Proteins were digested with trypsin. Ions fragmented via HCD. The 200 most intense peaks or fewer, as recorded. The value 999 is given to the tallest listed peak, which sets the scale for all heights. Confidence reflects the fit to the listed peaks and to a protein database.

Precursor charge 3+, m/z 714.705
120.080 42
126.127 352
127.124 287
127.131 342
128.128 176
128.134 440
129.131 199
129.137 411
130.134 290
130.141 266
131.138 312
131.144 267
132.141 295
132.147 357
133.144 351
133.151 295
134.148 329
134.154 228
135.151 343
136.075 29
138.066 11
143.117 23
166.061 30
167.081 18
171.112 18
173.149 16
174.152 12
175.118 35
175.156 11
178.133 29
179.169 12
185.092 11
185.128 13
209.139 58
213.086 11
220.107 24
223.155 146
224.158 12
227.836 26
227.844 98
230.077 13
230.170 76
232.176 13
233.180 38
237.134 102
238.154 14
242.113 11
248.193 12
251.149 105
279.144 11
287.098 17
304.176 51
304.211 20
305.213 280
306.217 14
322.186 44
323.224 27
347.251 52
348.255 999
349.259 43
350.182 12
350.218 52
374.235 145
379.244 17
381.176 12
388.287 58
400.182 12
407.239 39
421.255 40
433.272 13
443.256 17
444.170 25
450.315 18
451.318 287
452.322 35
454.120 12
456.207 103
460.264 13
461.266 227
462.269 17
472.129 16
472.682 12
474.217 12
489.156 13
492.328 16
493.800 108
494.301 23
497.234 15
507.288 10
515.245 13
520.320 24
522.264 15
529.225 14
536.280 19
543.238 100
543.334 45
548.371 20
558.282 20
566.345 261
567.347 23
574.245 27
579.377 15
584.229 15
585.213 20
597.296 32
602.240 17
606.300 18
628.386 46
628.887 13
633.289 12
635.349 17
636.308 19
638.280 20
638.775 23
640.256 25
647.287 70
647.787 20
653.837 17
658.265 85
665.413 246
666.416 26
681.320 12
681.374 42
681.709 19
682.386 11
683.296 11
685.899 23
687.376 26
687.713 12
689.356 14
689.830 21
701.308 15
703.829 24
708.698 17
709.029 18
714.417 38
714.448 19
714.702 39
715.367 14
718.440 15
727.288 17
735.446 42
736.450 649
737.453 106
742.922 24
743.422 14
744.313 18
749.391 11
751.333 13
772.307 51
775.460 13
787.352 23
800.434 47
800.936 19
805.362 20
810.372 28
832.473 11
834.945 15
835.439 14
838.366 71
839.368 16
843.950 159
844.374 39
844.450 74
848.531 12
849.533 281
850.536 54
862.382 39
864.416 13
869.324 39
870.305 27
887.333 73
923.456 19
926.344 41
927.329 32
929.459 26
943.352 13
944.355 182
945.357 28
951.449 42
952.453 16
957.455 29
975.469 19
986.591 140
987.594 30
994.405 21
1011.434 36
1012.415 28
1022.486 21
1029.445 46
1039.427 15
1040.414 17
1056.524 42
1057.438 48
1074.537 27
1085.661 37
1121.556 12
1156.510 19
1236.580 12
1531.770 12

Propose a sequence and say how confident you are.
[+304.2071]-C[+47.9847]SDNDGIVHIAVDK[+304.2071] 0.90

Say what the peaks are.
126.127 (reporter), 127.124 (reporter), 127.131 (reporter), 128.128 (reporter), 128.134 (reporter), 129.131 (reporter), 129.137 (reporter), 130.134 (reporter), 130.141 (reporter), 131.138 (reporter), 131.144 (reporter), 132.141 (reporter), 132.147 (reporter), 133.144 (reporter), 133.151 (reporter), 134.148 (reporter), 134.154 (reporter), 135.151 (reporter), 143.117 (int. GI-CO), 171.112 (int. GI), 185.128 (int. IA), 209.139 (int. VH-CO), 223.155 (int. HI-CO), 224.158 (int. HI-CO isotope), 230.077 (int. DN), 237.134 (int. VH), 251.149 (int. HI), 287.098 (int. NDG), 305.213 (cleaved tag), 306.217 (cleaved tag isotope), 322.186 (int. HIA), 350.218 (int. IVH), 400.182 (int. NDGI), 407.239 (int. GIVH), 421.255 (int. VHIA), 451.318 (y1), 452.322 (y1 isotope), 456.207 (b1), 493.800 (y6 2+), 494.301 (y6 2+ isotope), 515.245 (a2), 543.238 (b2), 543.334 (y7 2+), 566.345 (y2), 567.347 (y2 isotope), 628.386 (y9 2+), 628.887 (y9 2+ isotope), 638.280 (b9-H2O 2+), 638.775 (b9-NH3 2+), 640.256 (b3-H2O), 647.287 (b9 2+), 647.787 (b9 2+ isotope), 658.265 (b3), 665.413 (y3), 666.416 (y3 isotope), 685.899 (y10 2+), 703.829 (b10 2+), 708.698 (precursor-H2O 3+), 709.029 (precursor-H2O 3+ isotope), 714.702 (precursor 3+), 718.440 (y4-H2O), 736.450 (y4), 737.453 (y4 isotope), 742.922 (y11 2+), 743.422 (y11 2+ isotope), 744.313 (a4), 772.307 (b4), 800.434 (y12 2+), 800.936 (y12 2+ isotope), 834.945 (y13-H2O 2+), 835.439 (y13-H2O 2+ isotope), 843.950 (y13 2+), 844.450 (y13 2+ isotope), 849.533 (y5), 850.536 (y5 isotope), 869.324 (b5-H2O), 870.305 (b5-NH3), 887.333 (b5), 926.344 (b6-H2O), 927.329 (b6-NH3), 944.355 (b6), 945.357 (b6 isotope), 986.591 (y6), 987.594 (y6 isotope), 1029.445 (a7), 1039.427 (b7-H2O), 1040.414 (b7-NH3), 1057.438 (b7), 1085.661 (y7), 1156.510 (b8)

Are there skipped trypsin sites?
Zero.

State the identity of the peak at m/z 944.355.
m/z 944.355 is due to b6, that is, the first 6 residues (CSDNDG), charge 1+.

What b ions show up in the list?
b1, b2, b3, b4, b5, b6, b7, b8, b9 and b10.

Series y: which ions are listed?
y1, y2, y3, y4, y5, y6, y7, y9, y10, y11, y12 and y13.